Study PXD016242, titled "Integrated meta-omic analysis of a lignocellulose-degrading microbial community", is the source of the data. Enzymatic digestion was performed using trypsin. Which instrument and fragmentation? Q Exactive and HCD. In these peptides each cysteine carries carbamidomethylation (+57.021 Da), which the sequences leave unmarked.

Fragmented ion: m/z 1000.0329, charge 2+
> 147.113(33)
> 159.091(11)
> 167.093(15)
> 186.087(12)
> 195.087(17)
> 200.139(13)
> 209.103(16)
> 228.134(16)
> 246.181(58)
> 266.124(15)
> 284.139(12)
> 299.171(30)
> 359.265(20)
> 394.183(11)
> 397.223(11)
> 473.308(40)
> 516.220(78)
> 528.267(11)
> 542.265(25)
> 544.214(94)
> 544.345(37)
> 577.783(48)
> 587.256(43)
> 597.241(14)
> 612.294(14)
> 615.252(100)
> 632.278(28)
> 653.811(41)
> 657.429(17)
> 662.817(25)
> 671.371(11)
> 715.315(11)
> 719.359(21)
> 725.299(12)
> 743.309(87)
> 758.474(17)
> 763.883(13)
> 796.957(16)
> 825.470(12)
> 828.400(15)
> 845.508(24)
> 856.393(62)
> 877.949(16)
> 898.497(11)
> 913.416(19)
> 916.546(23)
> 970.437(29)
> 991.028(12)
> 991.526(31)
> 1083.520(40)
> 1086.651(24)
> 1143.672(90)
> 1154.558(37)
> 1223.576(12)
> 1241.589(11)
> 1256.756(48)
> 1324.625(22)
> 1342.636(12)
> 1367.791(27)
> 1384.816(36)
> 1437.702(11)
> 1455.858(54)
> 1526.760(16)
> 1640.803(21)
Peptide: DSFGHAQLGGLASTLANIVK - secure, 99%
Mods: none
Formula: C88H143N25O28
Explained intensity: 92%
Backbone bonds with an ion: 17 of 19
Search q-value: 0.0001
Neutral mass: 1998.051 Da
Interpreted peaks: 147.113 [y1] | 167.093 [int. GH-CO] | 186.087 [int. AN] | 195.087 [int. GH] | 200.139 [int. NI-CO] | 209.103 [int. HA] | 228.134 [int. NI] | 246.181 [y2] | 266.124 [int. GHA] | 299.171 [int. QLG] | 359.265 [y3] | 394.183 [int. GHAQ] | 473.308 [y4] | 516.220 [a5] | 542.265 [b11²⁺] | 544.214 [b5] | 544.345 [y5] | 577.783 [b12²⁺] | 587.256 [a6] | 597.241 [b6-H2O] | 612.294 [b13-H2O²⁺] | 615.252 [b6] | 657.429 [y6] | 662.817 [b14-H2O²⁺] | 715.315 [a7] | 719.359 [b15-H2O²⁺] | 725.299 [b7-H2O] | 743.309 [b7] | 758.474 [y7] | 763.883 [b16²⁺] | 796.957 [y16²⁺] | 825.470 [y17²⁺] | 828.400 [a8] | 845.508 [y8] | 856.393 [b8] | 913.416 [b9] | 916.546 [y9] | 970.437 [b10] | 991.028 [parent-H2O²⁺] | 991.526 [parent-NH3²⁺] | 1083.520 [b11] | 1086.651 [y11] | 1143.672 [y12] | 1154.558 [b12] | 1223.576 [b13-H2O] | 1241.589 [b13] | 1256.756 [y13] | 1324.625 [b14-H2O] | 1342.636 [b14] | 1367.791 [y14-NH3] | 1384.816 [y14] | 1437.702 [b15-H2O] | 1455.858 [y15] | 1526.760 [b16] | 1640.803 [b17]